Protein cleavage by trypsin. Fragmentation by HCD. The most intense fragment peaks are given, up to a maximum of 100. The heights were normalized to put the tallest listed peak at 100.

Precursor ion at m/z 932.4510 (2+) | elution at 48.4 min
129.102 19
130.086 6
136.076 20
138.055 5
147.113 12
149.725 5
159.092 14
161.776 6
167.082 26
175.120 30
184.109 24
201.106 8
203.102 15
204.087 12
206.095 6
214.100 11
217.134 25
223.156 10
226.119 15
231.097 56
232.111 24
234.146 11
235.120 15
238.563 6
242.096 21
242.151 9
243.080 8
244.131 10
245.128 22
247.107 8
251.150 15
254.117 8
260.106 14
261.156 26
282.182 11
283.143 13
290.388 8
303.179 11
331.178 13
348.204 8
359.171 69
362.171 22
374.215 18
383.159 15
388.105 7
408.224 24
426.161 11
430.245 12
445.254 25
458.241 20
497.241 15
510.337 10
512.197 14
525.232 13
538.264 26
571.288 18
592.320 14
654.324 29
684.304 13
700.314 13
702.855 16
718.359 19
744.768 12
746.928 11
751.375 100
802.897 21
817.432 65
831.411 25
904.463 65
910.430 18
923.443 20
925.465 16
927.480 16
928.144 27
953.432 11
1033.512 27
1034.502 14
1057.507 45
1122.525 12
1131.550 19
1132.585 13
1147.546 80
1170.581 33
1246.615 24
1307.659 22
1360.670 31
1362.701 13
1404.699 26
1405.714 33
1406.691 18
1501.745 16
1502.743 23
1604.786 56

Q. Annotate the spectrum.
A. {"175.120": "y1 +R", "303.179": "y2 +Q", "374.215": "y3 +A", "445.254": "y4 +A", "592.320": "y5 +F", "817.432": "y7 +PQ", "904.463": "y8 +S", "1033.512": "y9 +E", "1147.546": "y10 +N", "1246.615": "y11 +V", "1360.670": "y12 +N", "1604.786": "y14 +PF", "802.897": "y14²⁺", "260.106": "b2 +QM", "242.096": "b2-H2O", "243.080": "b2-NH3", "700.314": "b6-NH3", "232.111": "a2", "923.443": "precursor-H2O²⁺", "359.171": "int(PFN)", "458.241": "int(PFNV)"}

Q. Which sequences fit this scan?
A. QMPFNVNESPQFAAQR
ID confidence: firm, 99%

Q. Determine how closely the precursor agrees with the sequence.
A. The deviation from the calculated m/z of 932.4440 is +7.6 ppm.

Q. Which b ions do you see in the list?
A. b2.

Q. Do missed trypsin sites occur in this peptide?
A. There are none.

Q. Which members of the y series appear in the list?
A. y1, y2, y3, y4, y5, y7, y8, y9, y10, y11, y12 and y14.